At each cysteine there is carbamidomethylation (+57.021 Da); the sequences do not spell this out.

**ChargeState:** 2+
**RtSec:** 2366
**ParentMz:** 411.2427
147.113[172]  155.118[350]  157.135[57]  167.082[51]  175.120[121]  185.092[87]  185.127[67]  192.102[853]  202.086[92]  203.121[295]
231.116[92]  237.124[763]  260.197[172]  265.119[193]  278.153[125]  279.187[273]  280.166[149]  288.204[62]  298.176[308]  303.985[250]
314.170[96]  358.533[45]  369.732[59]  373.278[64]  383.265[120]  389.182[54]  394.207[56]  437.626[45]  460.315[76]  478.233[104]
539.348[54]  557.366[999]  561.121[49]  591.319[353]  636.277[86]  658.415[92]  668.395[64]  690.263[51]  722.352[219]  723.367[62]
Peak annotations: 147.113: y1+ +K, 260.197: y2+ +I, 373.278: y3+ +L, 460.315: y4+ +S, 557.366: y5+ +P, 279.187: y5++, 658.415: y6+ +T, 265.119: b2+ +YT, 237.124: a2+, 280.166: int. PSL-H2O, 298.176: int. PSL
Matches:
1. YTPSLIK (0.99)
Mods: none
Molecular formula: C39H64N8O11
Theoretical neutral mass: 820.4695 Da
Precursor error: +1.7 ppm
Intensity explained: 45%
Taxon: Danio rerio
Order taken from the database: none

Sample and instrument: The sample comes from Danio rerio. Outer segments isolated from dissected retinae, sucrose gradient enrichment, iST kit digestion (trypsin), iRT spike-in; nanoLC C18 (M-Class) on Q Exactive HF-X, DDA top20 HCD, label-free quantification. Sample conditions: material: photoreceptor outer segments (retina); genotype: bbs1 knockout; time: adult, 5 months; extract: sucrose gradient enriched outer segments. The protease here was trypsin. Fragmentation type: HCD.